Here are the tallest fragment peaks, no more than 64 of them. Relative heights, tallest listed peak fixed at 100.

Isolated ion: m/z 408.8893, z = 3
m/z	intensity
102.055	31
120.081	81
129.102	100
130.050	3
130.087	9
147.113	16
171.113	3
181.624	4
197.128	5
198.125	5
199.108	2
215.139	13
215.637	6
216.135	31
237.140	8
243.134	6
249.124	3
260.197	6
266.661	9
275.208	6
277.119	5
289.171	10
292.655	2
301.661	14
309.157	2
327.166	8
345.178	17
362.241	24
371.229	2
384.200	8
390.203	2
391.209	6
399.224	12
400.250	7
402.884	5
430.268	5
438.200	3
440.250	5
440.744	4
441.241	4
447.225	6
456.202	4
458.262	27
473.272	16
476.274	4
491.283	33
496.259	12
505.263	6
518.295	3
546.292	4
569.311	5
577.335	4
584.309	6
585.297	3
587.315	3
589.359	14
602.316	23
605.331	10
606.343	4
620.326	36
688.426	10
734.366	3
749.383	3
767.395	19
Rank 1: SKELFEESKK
Confidence: high
PTMs: none | Calculated monoisotopic mass: 1223.6398 Da | Precursor mass error: +5.1 ppm | Matched intensity: 83% | Backbone bonds with an ion: 9 of 9 | Protein: Glutamate-1-semialdehyde 2,1-aminomutase (hemL, Q6M0P5) | Residues: 10-19 | Taxon: Methanococcus maripaludis | Precursor neutral mass: 1223.646 Da
Fragment ions: 102.055 [imm E], 120.081 [imm F], 129.102 [y1-18], 130.087 [y1-17], 147.113 [y1], 181.624 [y3(2+)], 198.125 [b2-18], 199.108 [b2-17], 215.139 [internal EL-28], 216.135 [b2], 237.140 [y4-18(2+)], 243.134 [internal EL], 249.124 [internal FE-28], 275.208 [y2], 277.119 [internal FE], 301.661 [y5-18(2+)], 327.166 [b3-18], 345.178 [b3], 362.241 [y3], 371.229 [internal KEL], 384.200 [y6(2+)], 390.203 [internal ELF], 402.884 [parent-18(3+)], 430.268 [a4], 440.250 [b4-18], 440.744 [y7(2+)], 441.241 [y7(2+) iso1], 458.262 [b4], 473.272 [y4-18], 491.283 [y4], 496.259 [y8-18(2+)], 505.263 [y8(2+)], 518.295 [internal KELF], 569.311 [y9(2+)], 577.335 [a5], 587.315 [b5-18], 602.316 [y5-18], 605.331 [b5], 620.326 [y5], 749.383 [y6-18], 767.395 [y6]

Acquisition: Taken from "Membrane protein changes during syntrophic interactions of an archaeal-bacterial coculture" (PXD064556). Species listed for the study: Nitratidesulfovibrio vulgaris str. Hildenborough and Methanococcus maripaludis S2. Experimental condition: treatment: monoculture; material: whole cells; medium: CCMA medium, anaerobic, 37 °C; time: stationary phase. The peptides result from digestion with trypsin. The instrument in this experiment was Orbitrap Exploris 480; ions were fragmented by HCD.